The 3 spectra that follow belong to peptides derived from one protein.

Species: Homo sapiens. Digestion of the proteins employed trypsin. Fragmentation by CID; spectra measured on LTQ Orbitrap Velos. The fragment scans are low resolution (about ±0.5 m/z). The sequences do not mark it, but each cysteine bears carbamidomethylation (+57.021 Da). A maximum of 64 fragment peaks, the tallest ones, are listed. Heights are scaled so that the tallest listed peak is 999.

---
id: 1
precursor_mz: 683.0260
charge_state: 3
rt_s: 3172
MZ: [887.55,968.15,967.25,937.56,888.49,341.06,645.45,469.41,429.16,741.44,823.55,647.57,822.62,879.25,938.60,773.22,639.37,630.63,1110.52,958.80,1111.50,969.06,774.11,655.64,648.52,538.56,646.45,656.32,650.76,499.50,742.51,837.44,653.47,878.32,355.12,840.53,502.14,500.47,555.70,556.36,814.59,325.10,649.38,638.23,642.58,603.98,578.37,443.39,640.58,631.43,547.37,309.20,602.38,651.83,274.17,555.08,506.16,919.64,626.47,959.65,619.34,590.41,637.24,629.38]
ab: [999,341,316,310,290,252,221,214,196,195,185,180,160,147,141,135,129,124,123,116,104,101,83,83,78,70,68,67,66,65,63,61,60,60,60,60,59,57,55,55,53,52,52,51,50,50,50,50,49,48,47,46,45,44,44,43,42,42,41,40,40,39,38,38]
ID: ICEVR(+10.01)PCGQPVYSSLK(+8.01)K(+8.01) (prob. 99%)
Peaks accounted for:
ion	m/z
y15++	887.55
y16++	967.25
y8	937.56
y8++	469.41
y6	741.44
b15++ or y15-NH3++	879.25
y8 isotope	938.60
y13++	773.22
b9	1110.52
b9 isotope	1111.50
y6 isotope	742.51
y7	840.53
b4	502.14
y5	578.37

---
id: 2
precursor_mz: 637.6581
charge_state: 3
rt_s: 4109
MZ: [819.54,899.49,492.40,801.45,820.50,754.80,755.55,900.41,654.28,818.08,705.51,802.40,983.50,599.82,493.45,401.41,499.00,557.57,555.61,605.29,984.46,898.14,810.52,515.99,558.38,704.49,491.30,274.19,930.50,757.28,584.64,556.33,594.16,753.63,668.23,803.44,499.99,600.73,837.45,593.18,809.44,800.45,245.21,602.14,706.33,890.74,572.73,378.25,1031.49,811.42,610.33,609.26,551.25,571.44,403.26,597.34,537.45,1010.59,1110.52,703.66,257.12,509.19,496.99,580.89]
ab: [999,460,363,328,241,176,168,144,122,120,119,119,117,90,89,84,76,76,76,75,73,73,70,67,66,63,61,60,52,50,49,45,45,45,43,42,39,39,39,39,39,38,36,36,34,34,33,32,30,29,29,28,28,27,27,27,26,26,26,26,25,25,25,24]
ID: ICEVR(+10.01)PCGQPVYSSLK(+8.01) (prob. 99%)
Peaks accounted for:
ion	m/z
y14++	819.54
y15++	899.49
y7	801.45
y13++	754.80
b11++	654.28
y12++	705.51
y7 isotope	802.40
y7++	401.41
y5	605.29
y6	704.49
b2	274.19
b5	668.23
b3	403.26
b9	1110.52

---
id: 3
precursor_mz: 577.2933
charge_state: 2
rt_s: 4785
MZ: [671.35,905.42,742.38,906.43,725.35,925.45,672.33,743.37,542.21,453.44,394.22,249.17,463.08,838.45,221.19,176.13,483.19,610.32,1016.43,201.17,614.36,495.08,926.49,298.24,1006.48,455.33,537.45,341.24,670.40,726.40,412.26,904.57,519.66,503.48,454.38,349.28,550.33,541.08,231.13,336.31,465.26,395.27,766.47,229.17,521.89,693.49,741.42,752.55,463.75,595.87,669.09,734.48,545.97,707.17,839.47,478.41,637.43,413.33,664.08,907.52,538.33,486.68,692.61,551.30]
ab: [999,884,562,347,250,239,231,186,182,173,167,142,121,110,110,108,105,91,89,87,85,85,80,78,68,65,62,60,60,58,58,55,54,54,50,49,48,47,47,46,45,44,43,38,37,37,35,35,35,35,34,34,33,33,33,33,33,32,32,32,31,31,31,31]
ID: FTYAGCLSVK(+8.01) (prob. 99%)
Peaks accounted for:
ion	m/z
y6	671.35
y8	905.42
y7	742.38
y8 isotope	906.43
y7-NH3	725.35
y6 isotope	672.33
y7 isotope	743.37
y8++	453.44
b3-H2O	394.22
b2	249.17
a2	221.19
b4	483.19
y5	614.36
y9	1006.48
y3	341.24
y7-NH3 isotope	726.40
b3	412.26
b2-H2O	231.13
y6++	336.31
b4-H2O	465.26
b3-H2O isotope	395.27

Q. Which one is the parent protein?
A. CCN family member 1 (CCN1, O00622).

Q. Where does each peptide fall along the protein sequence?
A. ICEVRPCGQPVYSSLK (266-281), ICEVRPCGQPVYSSLKK (266-282), FTYAGCLSVK (298-307).

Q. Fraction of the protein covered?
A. Sequence coverage is 7% (27 of 381 residues).